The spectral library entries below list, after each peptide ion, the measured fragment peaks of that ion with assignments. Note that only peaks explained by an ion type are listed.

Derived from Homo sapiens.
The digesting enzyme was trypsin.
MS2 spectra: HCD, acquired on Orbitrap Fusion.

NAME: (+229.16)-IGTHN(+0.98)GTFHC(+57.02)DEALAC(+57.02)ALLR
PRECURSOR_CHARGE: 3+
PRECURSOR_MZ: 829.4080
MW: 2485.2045
110.071/60[immonium H] 120.081/11[immonium F] 175.119/22[y1] 230.170/33[tag ion]
285.134/7[internal-FH] 315.259/9[a1] 343.254/15[b1] 377.207/12[b5^2+]
405.719/14[b6^2+] 447.237/36[b7-18^2+] 456.242/21[b7^2+] 472.324/8[y4]
501.323/11[b3] 529.779/8[b8^2+] 598.306/18[b9^2+] 632.356/14[y5]
638.381/9[b4] 678.322/9[b10^2+] 703.393/33[y6] 714.840/32[y12^2+]
735.835/33[b11^2+] 753.410/50[b5] 800.358/25[b12^2+] 810.432/7[b6]
816.478/30[y7] 823.405/11[prec-18^3+] 823.741/21[prec-17^3+] 835.874/27[b13^2+]
867.404/10[y15^2+] 867.910/14[y15^2+ 13C] 883.486/12[a7] 887.513/38[y8]
892.413/10[b14^2+] 893.464/8[b7-18] 911.480/24[b7] 927.934/10[b15^2+]
1016.556/40[y9] 1030.552/22[a8] 1040.536/8[b8-18] 1058.548/46[b8]
1072.480/8[y19^2+] 1131.582/54[y10] 1291.613/100[y11] 1428.675/23[y12]
P(correct): 99%